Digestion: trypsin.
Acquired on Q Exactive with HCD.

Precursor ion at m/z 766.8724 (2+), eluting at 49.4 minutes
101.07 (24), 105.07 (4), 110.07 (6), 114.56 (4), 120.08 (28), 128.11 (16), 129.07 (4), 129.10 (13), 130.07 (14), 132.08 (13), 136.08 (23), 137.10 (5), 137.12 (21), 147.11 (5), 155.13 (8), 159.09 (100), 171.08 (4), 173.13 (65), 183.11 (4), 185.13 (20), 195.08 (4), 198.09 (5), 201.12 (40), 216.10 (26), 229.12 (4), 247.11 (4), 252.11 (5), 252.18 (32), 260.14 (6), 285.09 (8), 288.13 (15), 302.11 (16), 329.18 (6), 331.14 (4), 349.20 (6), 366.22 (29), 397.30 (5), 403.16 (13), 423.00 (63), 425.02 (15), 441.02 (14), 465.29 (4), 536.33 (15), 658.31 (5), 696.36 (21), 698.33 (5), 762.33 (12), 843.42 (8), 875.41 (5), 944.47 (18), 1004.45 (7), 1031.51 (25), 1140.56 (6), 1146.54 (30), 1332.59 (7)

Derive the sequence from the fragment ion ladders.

Precursor (2+) at m/z 766.8724: neutral mass 1531.730 Da.

Reading from the C-terminal end, the y series starts at water plus a proton (19.018):
y1 155.13: +136.11 = K(+8.01)
y2 252.18: +97.05 = P
y3 366.22: +114.04 = N
y4 465.29: +99.07 = V
y5 536.33: +71.04 = A
y6 696.36: +160.03 = C(+57.02)
y7 843.42: +147.06 = F
y8 944.47: +101.05 = T
y9 1031.51: +87.04 = S
y10 1146.54: +115.03 = D
End of the y ladder to MH+: 386.20 = a gap, left open

Partial sequence: [386.20 Da]DSTFC[Carbamidomethyl]AVNPK[Label:13C(6)15N(2)].

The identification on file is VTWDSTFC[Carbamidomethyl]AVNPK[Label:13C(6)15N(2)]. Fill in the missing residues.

- VTW: calculated 386.195, observed 386.20
Calculated mass 1531.722 Da; observed 1531.730 Da.

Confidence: confident, 99%
Fragment annotation:
immonium W 159.09
a2 173.13
b2 201.12
y2 252.18
y10 1146.54
y3 366.22
immonium F 120.08
y9 1031.51
y1-H2O 137.12
y6 696.36
y8 944.47
internal WD 302.11
internal TW 288.13
y5 536.33
internal TWD 403.16
y1 155.13
y7 843.42
y3-NH3 349.20
internal TW-CO 260.14
b2-H2O 183.11
internal C[Carbamidomethyl]AV 331.14
y4 465.29